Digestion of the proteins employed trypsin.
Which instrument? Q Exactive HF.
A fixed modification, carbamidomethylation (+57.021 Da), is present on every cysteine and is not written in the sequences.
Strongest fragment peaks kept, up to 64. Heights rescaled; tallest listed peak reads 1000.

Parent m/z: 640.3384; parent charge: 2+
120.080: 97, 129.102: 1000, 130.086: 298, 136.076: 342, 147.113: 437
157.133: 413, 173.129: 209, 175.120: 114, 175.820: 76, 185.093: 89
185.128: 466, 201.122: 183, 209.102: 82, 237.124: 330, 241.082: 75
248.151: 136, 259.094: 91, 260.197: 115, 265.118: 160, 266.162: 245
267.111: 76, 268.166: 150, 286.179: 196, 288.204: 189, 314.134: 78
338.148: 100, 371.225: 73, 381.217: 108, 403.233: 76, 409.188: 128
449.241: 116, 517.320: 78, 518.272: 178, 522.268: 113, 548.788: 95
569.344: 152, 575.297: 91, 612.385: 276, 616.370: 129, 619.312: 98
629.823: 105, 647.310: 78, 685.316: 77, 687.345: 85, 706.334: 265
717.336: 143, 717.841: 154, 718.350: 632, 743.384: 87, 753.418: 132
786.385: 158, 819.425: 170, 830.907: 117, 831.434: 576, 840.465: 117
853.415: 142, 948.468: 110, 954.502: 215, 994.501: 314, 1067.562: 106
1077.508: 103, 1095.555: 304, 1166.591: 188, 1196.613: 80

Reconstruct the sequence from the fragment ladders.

The 2+ precursor at m/z 640.3384 corresponds to a neutral mass of 1278.662 Da.

y series, read from the C-terminus, starting from water plus a proton (19.018):
y1 147.113: +128.095 = K
y3 381.217: +234.104 = a gap that fits A + Y, or F + S, or H + P (order open)
y4 518.272: +137.055 = H
y5 647.310: +129.038 = E
y6 718.350: +71.040 = A
y7 831.434: +113.084 = L/I
y8 994.501: +163.067 = Y
y9 1095.555: +101.054 = T
y10 1166.591: +71.036 = A
What is left from the last y ion to MH+: 113.08 = L/I

b ladder as read from the N-terminus, with a proton (1.007) as the base:
b2 185.128: +184.121 = a gap that fits A + L/I (order open)
b3 286.179: +101.051 = T
b4 449.241: +163.062 = Y

That gives LATYLAEH[234.104 Da]K; these steps do not settle the rest. L = Leu or Ile.

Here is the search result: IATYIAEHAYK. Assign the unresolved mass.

Gap 234.104 -> AY (234.100)
Peptide mass: 1278.661 Da (calculated).

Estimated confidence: almost certain, 99%
Fragment assignments: y(1)-H2O 129.102 | y(1)-NH3 130.086 | imm Y 136.076 | y(1) 147.113 | a(2) 157.133 | b(2) 185.128 | internal-HA 209.102 | internal-TY-CO 237.124 | internal-TY 265.118 | internal-EH 267.111 | b(3)-H2O 268.166 | b(3) 286.179 | internal-AEH 338.148 | y(3) 381.217 | b(4) 449.241 | y(4) 518.272 | y(5) 647.310 | y(6) 718.350 | y(7) 831.434 | y(8) 994.501 | y(9) 1095.555 | y(10) 1166.591